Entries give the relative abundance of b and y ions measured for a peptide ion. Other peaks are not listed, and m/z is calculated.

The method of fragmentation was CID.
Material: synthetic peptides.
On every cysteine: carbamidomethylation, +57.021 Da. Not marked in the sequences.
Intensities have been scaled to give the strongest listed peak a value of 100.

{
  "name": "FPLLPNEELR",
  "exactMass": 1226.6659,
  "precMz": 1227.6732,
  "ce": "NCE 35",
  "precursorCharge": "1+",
  "mz": [358.213, 417.246, 471.297, 546.288, 568.349, 660.331, 682.392, 757.384, 811.435, 870.468, 940.477, 983.552, 1053.562, 1080.605],
  "abundance": [1.9, 13.7, 4.8, 7.1, 0.8, 2.7, 2.6, 37.5, 6.9, 40.4, 13.1, 100.0, 14.8, 10.3],
  "ann": ["b3+", "y3+", "b4+", "y4+", "b5+", "y5+", "b6+", "y6+", "b7+", "y7+", "b8+", "y8+", "b9+", "y9+"]
}

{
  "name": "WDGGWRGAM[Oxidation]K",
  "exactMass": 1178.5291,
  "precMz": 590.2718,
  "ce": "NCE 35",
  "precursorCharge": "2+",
  "mz": [289.658, 294.148, 302.114, 359.135, 408.183, 411.208, 416.156, 422.207, 439.719, 443.701, 497.232, 517.219, 578.308, 602.236, 758.337, 764.387, 815.358, 821.409, 878.430, 886.395, 993.457, 1033.431],
  "abundance": [0.2, 2.2, 3.9, 1.1, 28.6, 0.4, 1.4, 3.9, 100.0, 1.9, 11.1, 4.4, 6.0, 1.2, 4.6, 2.2, 2.2, 2.5, 14.4, 4.3, 3.6, 12.3],
  "ann": ["y5++", "y2+", "b2+", "b3+", "b7++", "y7++", "b4+", "y4+", "y8++", "b8++", "y9++", "b9++", "y5+", "b5+", "b6+", "y6+", "b7+", "y7+", "y8+", "b8+", "y9+", "b9+"]
}

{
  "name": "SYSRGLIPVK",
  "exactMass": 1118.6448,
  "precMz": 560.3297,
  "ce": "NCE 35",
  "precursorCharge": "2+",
  "mz": [246.181, 251.103, 276.132, 285.205, 338.135, 343.234, 389.216, 435.282, 437.743, 456.318, 487.277, 494.236, 516.814, 551.257, 569.402, 626.424, 664.341, 777.425, 782.525, 869.557, 874.478, 973.547, 1032.620],
  "abundance": [3.6, 1.1, 0.6, 0.2, 0.5, 40.9, 1.2, 2.5, 12.5, 4.8, 4.9, 2.3, 2.5, 20.5, 0.4, 2.5, 12.5, 100.0, 0.7, 3.1, 1.1, 37.6, 0.1],
  "ann": ["y2+", "b2+", "b5++", "y5++", "b3+", "y3+", "b7++", "y8++", "b8++", "y4+", "b9++", "b4+", "y9++", "b5+", "y5+", "y6+", "b6+", "b7+", "y7+", "y8+", "b8+", "b9+", "y9+"]
}

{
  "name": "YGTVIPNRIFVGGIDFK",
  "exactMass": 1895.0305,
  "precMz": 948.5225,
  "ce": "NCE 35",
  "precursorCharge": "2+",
  "mz": [294.181, 322.140, 409.208, 421.208, 498.282, 522.292, 534.292, 576.332, 579.314, 581.324, 631.345, 633.354, 636.335, 659.369, 681.880, 735.404, 738.422, 744.422, 745.388, 787.956, 838.480, 866.991, 875.470, 882.472, 901.489, 995.556, 1014.573, 1151.657, 1161.641, 1260.710, 1265.700, 1317.731, 1362.753, 1374.753, 1475.837, 1487.837, 1574.905, 1602.864, 1675.953, 1732.974, 1749.932],
  "abundance": [16.5, 4.8, 11.4, 9.9, 3.8, 12.3, 9.8, 5.9, 7.2, 2.9, 7.1, 9.6, 25.1, 10.1, 33.1, 19.9, 14.3, 8.8, 7.3, 16.0, 10.7, 28.4, 33.0, 35.9, 13.5, 5.7, 12.8, 6.2, 21.8, 38.7, 5.7, 12.1, 99.9, 7.5, 8.1, 18.8, 1.6, 100.0, 0.3, 0.8, 13.0],
  "ann": ["y2+", "b3+", "y3+", "b4+", "y9++", "y4+", "b5+", "y10++", "y5+", "b10++", "b6+", "y11++", "y6+", "b12++", "y12++", "y7+", "y13++", "b14++", "b7+", "y14++", "y15++", "y16++", "b16++", "y8+", "b8+", "y9+", "b9+", "y10+", "b10+", "b11+", "y11+", "b12+", "y12+", "b13+", "y13+", "b14+", "y14+", "b15+", "y15+", "y16+", "b16+"]
}

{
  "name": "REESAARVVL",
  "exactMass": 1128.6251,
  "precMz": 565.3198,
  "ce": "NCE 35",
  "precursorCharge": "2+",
  "mz": [231.170, 279.192, 286.151, 287.135, 322.654, 358.227, 400.704, 415.194, 450.238, 486.340, 487.269, 499.773, 502.226, 573.263, 628.414, 644.300, 715.446, 800.401, 844.489, 899.469, 973.531, 998.538],
  "abundance": [4.9, 0.4, 12.0, 2.3, 2.6, 0.6, 56.3, 21.9, 25.4, 37.2, 12.3, 100.0, 8.9, 10.0, 8.6, 11.9, 46.6, 3.5, 17.3, 1.0, 17.2, 5.0],
  "ann": ["y2+", "y5++", "b2+", "b5++", "b6++", "y7++", "b7++", "b3+", "b8++", "y4+", "y9++", "b9++", "b4+", "b5+", "y6+", "b6+", "y7+", "b7+", "y8+", "b8+", "y9+", "b9+"]
}

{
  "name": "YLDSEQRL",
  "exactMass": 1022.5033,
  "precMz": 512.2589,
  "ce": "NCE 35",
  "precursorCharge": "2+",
  "mz": [273.156, 277.155, 288.203, 374.185, 392.182, 416.262, 430.727, 446.712, 479.214, 545.304, 608.256, 632.336, 736.315, 747.363, 860.447, 892.416],
  "abundance": [0.1, 28.5, 3.9, 1.0, 12.2, 12.4, 1.9, 15.5, 3.0, 7.2, 4.2, 18.8, 1.5, 100.0, 4.4, 1.4],
  "ann": ["y4++", "b2+", "y2+", "y6++", "b3+", "y3+", "y7++", "b7++", "b4+", "y4+", "b5+", "y5+", "b6+", "y6+", "y7+", "b7+"]
}

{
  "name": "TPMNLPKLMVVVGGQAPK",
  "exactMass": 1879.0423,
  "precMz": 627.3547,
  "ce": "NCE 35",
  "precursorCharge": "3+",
  "mz": [199.108, 222.134, 244.166, 279.156, 315.203, 328.690, 330.148, 378.224, 443.261, 444.191, 448.257, 493.279, 500.283, 513.777, 549.821, 557.275, 557.304, 563.312, 612.846, 654.328, 656.373, 662.380, 662.394, 690.891, 719.401, 755.441, 775.958, 782.423, 783.431, 818.949, 841.478, 854.509, 867.476, 895.507, 985.550, 1026.547, 1098.634, 1125.616, 1224.684, 1226.729],
  "abundance": [6.0, 0.7, 5.7, 1.6, 3.1, 8.3, 9.9, 5.9, 8.8, 7.4, 3.2, 7.0, 26.1, 10.8, 10.6, 100.0, 100.0, 21.8, 37.0, 11.6, 52.0, 63.2, 63.2, 18.5, 12.1, 34.2, 14.3, 11.4, 14.5, 16.4, 16.2, 12.3, 8.9, 4.6, 3.3, 7.2, 1.4, 9.1, 6.1, 1.1],
  "ann": ["b2+", "y4++", "y2+", "y6++", "y3+", "y7++", "b3+", "y8++", "y4+", "b4+", "b8++", "y10++", "y5+", "b9++", "y11++", "b5+", "y6+", "b10++", "b11++", "b6+", "y7+", "b12++", "y13++", "b13++", "b14++", "y8+", "y15++", "b7+", "b15++", "b16++", "y16++", "y9+", "b17++", "b8+", "y10+", "b9+", "y11+", "b10+", "b11+", "y12+"]
}

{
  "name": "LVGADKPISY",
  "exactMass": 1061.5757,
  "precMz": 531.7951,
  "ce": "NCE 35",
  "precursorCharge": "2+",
  "mz": [182.081, 213.160, 269.113, 270.181, 292.674, 304.176, 341.200, 341.218, 382.197, 397.208, 397.742, 425.719, 441.258, 456.245, 475.253, 479.250, 584.340, 607.345, 681.393, 722.372, 793.409, 794.477, 850.430, 881.509, 949.499],
  "abundance": [7.4, 23.8, 12.7, 4.5, 0.1, 0.1, 4.9, 4.9, 0.3, 0.2, 0.2, 2.2, 3.4, 5.4, 3.7, 2.7, 1.4, 4.3, 0.4, 14.3, 3.0, 18.7, 100.0, 12.6, 1.6],
  "ann": ["y1+", "b2+", "y2+", "b3+", "b6++", "y5++", "b7++", "b4+", "y3+", "y7++", "b8++", "y8++", "b9++", "b5+", "y9++", "y4+", "b6+", "y5+", "b7+", "y6+", "y7+", "b8+", "y8+", "b9+", "y9+"]
}

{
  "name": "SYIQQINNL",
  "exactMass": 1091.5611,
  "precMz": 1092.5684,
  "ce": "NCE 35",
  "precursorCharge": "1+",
  "mz": [360.188, 364.187, 473.272, 492.245, 601.330, 620.304, 729.389, 733.388, 842.473, 847.431, 961.474, 1005.536],
  "abundance": [1.3, 3.8, 3.0, 7.7, 22.3, 33.6, 29.9, 100.0, 19.9, 30.1, 67.9, 0.8],
  "ann": ["y3+", "b3+", "y4+", "b4+", "y5+", "b5+", "y6+", "b6+", "y7+", "b7+", "b8+", "y8+"]
}

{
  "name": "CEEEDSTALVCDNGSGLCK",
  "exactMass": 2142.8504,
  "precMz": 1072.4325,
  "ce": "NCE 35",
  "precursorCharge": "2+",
  "mz": [307.143, 419.123, 420.228, 477.249, 548.166, 555.239, 564.281, 621.302, 663.193, 735.345, 741.340, 750.225, 850.372, 851.272, 863.375, 922.309, 927.896, 992.417, 1010.403, 1035.394, 1109.471, 1134.462, 1222.555, 1293.593, 1294.493, 1394.640, 1409.520, 1481.672, 1523.562, 1580.584, 1596.699, 1667.616, 1725.742, 1837.721, 1854.784, 1997.752],
  "abundance": [0.1, 3.3, 0.4, 3.9, 5.2, 0.4, 2.6, 6.4, 6.9, 6.0, 0.4, 1.9, 14.2, 4.5, 0.3, 11.8, 2.5, 4.0, 100.0, 16.5, 52.1, 27.7, 39.2, 20.2, 5.1, 7.9, 3.6, 10.8, 2.2, 2.0, 6.2, 2.5, 2.6, 3.7, 0.9, 2.4],
  "ann": ["y2+", "b3+", "y3+", "y4+", "b4+", "y10++", "y5+", "y6+", "b5+", "y7+", "y14++", "b6+", "y8+", "b7+", "y16++", "b8+", "y17++", "y18++", "y9+", "b9+", "y10+", "b10+", "y11+", "y12+", "b11+", "y13+", "b12+", "y14+", "b13+", "b14+", "y15+", "b15+", "y16+", "b17+", "y17+", "b18+"]
}